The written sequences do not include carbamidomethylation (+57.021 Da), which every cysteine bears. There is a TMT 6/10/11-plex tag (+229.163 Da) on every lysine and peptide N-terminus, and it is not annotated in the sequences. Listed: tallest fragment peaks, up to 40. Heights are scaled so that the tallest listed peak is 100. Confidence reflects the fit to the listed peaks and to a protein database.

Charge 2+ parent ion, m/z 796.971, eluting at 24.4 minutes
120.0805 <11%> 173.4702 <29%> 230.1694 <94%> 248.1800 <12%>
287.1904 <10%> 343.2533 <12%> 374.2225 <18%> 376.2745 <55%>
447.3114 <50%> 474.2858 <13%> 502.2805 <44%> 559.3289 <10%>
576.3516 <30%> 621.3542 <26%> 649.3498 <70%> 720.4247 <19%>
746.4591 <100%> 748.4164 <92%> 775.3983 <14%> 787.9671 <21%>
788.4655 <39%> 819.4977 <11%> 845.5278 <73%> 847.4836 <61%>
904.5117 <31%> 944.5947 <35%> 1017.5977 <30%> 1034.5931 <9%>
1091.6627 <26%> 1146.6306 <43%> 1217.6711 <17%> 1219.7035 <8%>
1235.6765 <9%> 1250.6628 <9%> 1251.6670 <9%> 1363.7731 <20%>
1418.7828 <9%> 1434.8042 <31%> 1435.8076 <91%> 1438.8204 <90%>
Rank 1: GSQFVVGLEAK
Estimated confidence: 99%
Next best: none close
Backbone bonds with an ion: 10 of 10 | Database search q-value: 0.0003 | Precursor neutral mass: 1591.927 Da | Order taken from the database: none
Marked peaks:
120.0805 imm(F)
230.1694 intact tag
287.1904 b1
374.2225 b2
376.2745 y1
447.3114 y2
474.2858 a3
502.2805 b3
559.3289 y3-17
576.3516 y3
621.3542 a4
649.3498 b4
720.4247 a5
746.4591 y5
748.4164 b5
787.9671 parent-18^2
788.4655 parent-17^2
845.5278 y6
847.4836 b6
904.5117 b7
944.5947 y7
1017.5977 b8
1091.6627 y8
1146.6306 b9
1217.6711 b10

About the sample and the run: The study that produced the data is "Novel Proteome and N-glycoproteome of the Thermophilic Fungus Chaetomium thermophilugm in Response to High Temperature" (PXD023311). Source organism: Thermochaetoides thermophila. Sample details: strain: CGMCC 3.17990; material: mycelium; medium: CCM medium; time: 3 days growth; temperature: 30, 50 and 55 °C mixed in one TMT set; fraction: 11. Peptides were produced with trypsin as the protease. MS instrument: Q Exactive Plus | fragmentation: HCD.